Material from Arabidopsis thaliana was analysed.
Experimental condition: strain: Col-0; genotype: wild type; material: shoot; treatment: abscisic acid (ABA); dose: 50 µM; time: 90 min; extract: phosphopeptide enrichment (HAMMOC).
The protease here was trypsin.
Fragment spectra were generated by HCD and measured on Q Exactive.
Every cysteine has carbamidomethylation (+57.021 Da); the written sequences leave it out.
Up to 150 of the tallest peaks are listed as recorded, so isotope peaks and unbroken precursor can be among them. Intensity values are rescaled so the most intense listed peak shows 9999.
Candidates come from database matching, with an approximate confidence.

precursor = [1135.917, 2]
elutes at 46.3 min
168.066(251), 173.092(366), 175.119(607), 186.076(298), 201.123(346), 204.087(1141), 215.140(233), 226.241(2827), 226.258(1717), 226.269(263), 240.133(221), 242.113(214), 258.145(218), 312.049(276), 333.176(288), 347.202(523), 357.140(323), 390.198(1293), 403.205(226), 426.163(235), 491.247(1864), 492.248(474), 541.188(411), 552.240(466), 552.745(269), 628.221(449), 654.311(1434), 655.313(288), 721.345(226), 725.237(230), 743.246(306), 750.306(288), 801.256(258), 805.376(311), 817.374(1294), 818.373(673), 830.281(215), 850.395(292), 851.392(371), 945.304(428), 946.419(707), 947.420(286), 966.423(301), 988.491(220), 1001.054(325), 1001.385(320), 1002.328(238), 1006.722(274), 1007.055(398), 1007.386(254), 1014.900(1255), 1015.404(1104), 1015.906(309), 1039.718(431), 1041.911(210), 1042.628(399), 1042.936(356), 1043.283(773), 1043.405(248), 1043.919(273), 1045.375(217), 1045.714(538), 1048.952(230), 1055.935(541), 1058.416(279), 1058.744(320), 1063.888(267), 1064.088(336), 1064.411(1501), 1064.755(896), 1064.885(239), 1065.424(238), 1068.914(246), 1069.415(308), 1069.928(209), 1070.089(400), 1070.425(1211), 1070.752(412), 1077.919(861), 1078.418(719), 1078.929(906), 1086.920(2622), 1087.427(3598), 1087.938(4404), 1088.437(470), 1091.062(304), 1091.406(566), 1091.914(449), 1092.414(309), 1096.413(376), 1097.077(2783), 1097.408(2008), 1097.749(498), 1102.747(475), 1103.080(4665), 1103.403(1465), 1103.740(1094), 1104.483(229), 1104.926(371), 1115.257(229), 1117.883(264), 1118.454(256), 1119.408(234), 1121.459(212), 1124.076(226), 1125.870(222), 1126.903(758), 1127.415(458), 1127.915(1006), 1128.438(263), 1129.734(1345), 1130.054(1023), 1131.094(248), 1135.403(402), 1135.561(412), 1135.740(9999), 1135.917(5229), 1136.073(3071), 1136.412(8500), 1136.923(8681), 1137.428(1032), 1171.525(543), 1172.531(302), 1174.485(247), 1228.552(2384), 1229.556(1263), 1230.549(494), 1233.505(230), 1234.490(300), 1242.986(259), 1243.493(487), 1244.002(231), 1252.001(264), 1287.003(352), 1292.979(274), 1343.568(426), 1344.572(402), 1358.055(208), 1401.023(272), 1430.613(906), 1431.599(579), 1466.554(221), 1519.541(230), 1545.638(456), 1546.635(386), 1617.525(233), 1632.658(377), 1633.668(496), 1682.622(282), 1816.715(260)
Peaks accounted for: 333.176 is y3, 390.198 is y4, 491.247 is y5, 654.311 is y6, 817.374 is y7, 946.419 is y8, 1171.525 is y10, 1228.552 is y11, 1343.568 is y12, 1430.613 is y13, 1545.638 is y14, 1632.658 is y15, 1063.888 is y19++, 242.113 is b3, 357.140 is b4, 1043.283 is b10, 1617.525 is b15, 258.145 is y2-H2O, 1816.715 is y17-H3PO4, 1014.900 is y19-H3PO4++, 1043.405 is y20-H3PO4++, 426.163 is b5-H3PO4, 541.188 is b6-H3PO4, 628.221 is b7-H3PO4, 743.246 is b8-H3PO4, 830.281 is b9-H3PO4, 945.304 is b10-H3PO4, 1002.328 is b11-H3PO4, 1519.541 is b15-H3PO4, 1682.622 is b16-H3PO4, 1086.920 is p-H3PO4++, 1126.903 is p-H2O++, 1135.917 is p++, 492.248 is y5 iso1, 655.313 is y6 iso1, 818.373 is y7 iso1, 947.420 is y8 iso1, 1015.404 is y19-H3PO4++ iso1, 1015.906 is y19-H3PO4++ iso2, 1087.427 is p-H3PO4++ iso1, 1136.412 is p++ iso1, 1136.923 is p++ iso2, 1137.428 is p++ iso3, 1172.531 is y10 iso1, 1229.556 is y11 iso1, 1230.549 is y11 iso2, 1344.572 is y12 iso1, 1546.635 is y14 iso1, 1633.668 is y15 iso1
Top hit: SGPDS(+79.97)DSDSDGPQEYYTGGEK, 85%; SGPDSDS(+79.97)DSDGPQEYYTGGEK, 10%
The doubt is over which residue is modified.
Modified residues: phosphorylation on S5
Monoisotopic mass: 2269.8172 Da
Share of listed intensity explained: 44%
Backbone bonds with an ion: 15 of 20